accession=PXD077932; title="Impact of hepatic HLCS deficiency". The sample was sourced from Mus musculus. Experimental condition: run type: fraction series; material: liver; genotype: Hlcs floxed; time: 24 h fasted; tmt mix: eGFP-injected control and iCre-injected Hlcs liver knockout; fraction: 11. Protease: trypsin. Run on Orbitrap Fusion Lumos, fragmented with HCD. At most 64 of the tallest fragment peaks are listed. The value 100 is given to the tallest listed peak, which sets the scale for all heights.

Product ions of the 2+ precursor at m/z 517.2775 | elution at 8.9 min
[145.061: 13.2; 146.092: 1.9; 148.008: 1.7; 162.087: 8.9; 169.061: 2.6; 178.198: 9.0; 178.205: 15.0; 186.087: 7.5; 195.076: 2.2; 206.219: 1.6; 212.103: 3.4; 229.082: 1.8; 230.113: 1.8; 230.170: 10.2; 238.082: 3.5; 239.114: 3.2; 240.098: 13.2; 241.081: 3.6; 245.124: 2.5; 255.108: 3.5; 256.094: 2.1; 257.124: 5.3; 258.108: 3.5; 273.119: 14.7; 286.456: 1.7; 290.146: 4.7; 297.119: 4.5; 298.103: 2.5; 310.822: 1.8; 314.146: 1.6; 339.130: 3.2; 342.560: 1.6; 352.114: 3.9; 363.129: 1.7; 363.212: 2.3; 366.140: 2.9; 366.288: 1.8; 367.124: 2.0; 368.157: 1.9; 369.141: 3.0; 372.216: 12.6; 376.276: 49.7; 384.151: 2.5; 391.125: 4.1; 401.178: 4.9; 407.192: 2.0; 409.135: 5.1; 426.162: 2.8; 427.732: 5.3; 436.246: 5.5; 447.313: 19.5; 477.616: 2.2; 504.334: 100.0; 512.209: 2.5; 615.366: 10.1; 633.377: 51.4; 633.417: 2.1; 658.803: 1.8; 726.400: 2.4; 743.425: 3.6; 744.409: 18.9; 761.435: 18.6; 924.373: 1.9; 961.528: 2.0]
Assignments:
b2: 145.061
internal GQ: 186.087
internal QE-CO: 230.113
cleaved tag: 230.170
internal QE-H2O: 240.098
a3: 245.124
b3-H2O: 255.108
b3-NH3: 256.094
internal QQ: 257.124
internal QE: 258.108
b3: 273.119
internal GQQ: 314.146
y5-H2O++: 372.216
y1: 376.276
b4-NH3: 384.151
b4: 401.178
y6-H2O++: 436.246
y2: 447.313
y3: 504.334
b5-H2O: 512.209
y4-H2O: 615.366
y4: 633.377
y5-H2O: 743.425
y5-NH3: 744.409
y5: 761.435
Proposed sequence: SGQQEGAK[+229.1629]
Confidence: 99%
Monoisotopic mass: 1032.5403 Da; Share of listed intensity explained: 74%; From protein: Aldehyde dehydrogenase, mitochondrial (Aldh2, P47738); Order not shown by the fragments: S1-G2